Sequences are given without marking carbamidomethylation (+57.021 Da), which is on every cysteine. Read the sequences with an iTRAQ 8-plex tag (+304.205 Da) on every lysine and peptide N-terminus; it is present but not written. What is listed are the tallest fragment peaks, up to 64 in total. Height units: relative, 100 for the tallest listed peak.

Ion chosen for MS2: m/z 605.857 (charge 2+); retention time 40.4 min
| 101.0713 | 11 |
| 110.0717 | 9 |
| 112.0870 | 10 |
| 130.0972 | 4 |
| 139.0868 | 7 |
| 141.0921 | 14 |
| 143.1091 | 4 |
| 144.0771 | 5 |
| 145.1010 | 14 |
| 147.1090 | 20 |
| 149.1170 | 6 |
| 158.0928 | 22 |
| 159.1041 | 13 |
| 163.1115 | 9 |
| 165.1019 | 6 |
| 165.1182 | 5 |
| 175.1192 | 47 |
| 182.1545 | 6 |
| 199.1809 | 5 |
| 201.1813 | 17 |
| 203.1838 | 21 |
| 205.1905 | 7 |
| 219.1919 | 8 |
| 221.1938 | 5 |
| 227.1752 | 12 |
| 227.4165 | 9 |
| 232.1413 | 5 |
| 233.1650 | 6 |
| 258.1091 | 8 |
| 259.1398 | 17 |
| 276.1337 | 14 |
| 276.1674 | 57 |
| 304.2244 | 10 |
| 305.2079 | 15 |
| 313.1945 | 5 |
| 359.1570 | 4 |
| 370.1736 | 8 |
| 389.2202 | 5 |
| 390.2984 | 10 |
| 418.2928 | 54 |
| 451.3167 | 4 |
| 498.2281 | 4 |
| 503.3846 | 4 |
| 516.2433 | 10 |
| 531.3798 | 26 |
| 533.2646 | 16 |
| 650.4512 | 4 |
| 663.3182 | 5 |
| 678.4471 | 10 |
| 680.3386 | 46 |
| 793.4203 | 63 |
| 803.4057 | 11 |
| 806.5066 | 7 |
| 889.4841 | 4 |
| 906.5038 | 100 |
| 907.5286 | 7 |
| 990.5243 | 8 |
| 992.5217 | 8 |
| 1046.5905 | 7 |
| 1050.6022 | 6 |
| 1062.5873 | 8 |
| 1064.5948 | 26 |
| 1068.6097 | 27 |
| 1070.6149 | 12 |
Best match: ILFQETR
Probability: 99%
Mods: only the fixed ones | Precursor neutral mass: 1209.699 Da | Stretches of unproven order: none
Fragment annotation:
- 793.42: y6
- 276.17: y2
- 418.29: b1
- 175.12: y1
- 680.34: y5
- 531.38: b2
- 158.09: y1-NH3
- 259.14: y2-NH3
- 533.26: y4
- 276.13: int FQ
- 101.07: imm. Q
- 390.30: a1
- 112.09: imm. R-NH3
- 678.45: b3
- 516.24: y4-NH3
- 258.11: int QE
- 806.51: b4
- 663.32: y5-NH3
- 389.22: int LFQ
- 503.38: a2
- 359.16: int QET
- 650.45: a3

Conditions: The specimen is from Capra hircus. Recorded for this sample: strain: Anhui white goat; material: ovary; itraq mix: prepubertal and pubertal ovaries. Digestion: trypsin. Recorded on Q Exactive HF.